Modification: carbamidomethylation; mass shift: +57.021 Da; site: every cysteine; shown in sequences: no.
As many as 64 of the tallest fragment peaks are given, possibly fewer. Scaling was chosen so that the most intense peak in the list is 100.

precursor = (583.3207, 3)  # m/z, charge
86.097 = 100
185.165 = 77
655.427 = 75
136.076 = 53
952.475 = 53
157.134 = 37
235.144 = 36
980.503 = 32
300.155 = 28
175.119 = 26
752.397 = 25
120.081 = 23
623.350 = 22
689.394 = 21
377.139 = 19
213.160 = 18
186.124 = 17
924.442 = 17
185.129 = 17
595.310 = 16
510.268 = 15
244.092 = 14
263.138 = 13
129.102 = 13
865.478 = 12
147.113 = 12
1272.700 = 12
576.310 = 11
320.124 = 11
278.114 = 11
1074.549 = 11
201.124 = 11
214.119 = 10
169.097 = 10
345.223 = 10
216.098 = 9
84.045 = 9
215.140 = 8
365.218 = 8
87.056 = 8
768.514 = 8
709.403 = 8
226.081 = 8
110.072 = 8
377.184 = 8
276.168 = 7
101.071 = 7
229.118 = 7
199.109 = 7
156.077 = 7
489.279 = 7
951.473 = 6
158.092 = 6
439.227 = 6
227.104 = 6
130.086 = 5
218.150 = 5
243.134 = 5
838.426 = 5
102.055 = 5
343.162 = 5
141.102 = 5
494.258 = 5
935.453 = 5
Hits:
  VYNVFDNQLPAALKR | 0.90
Monoisotopic mass: 1746.9417 Da | Precursor error: -0.8 ppm | Matched intensity: 35% | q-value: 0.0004 | Residues the ladder does not order: V1-Y2, F5-Q8, P10-K14
Fragment annotation: immonium Q-NH3 = 84.045, immonium L/I = 86.097, immonium N = 87.056, immonium Q = 101.071, immonium F = 120.081, immonium Y = 136.076, y1-NH3 = 158.092, y1 = 175.119, a2 = 235.144, b2 = 263.138, b3 = 377.184, y6 = 655.427, y7 = 768.514, y11 = 1272.700

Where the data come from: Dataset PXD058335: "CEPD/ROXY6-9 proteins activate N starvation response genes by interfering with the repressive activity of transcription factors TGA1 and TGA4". This one is from Arabidopsis thaliana. Proximity labeling (TurboID) was used to identify proteins near the glutaredoxin-like protein ROXY9/CEPD in Arabidopsis roots, to understand how CEPDs activate nitrogen starvation response genes through TGA1/TGA4 transcription factors. Roots from UBQ10:HA2-TurboID-ROXY9 lines (cepd quadruple mutant background) and a UBQ10:HA2-TurboID control line, grown under full-nutrition or full-to-low nitrogen transfer regimes, were biotin-labeled in 4 independent experiments. Conditions of this sample: strain: Col-0; material: root; treatment: biotin 150 µM, 1 h; extract: streptavidin pull-down of biotinylated proteins. enzyme=trypsin. Instrument | Q Exactive HF. Peaks come from MaxQuant's processed lists, in which most multiply charged fragments are given as 1+.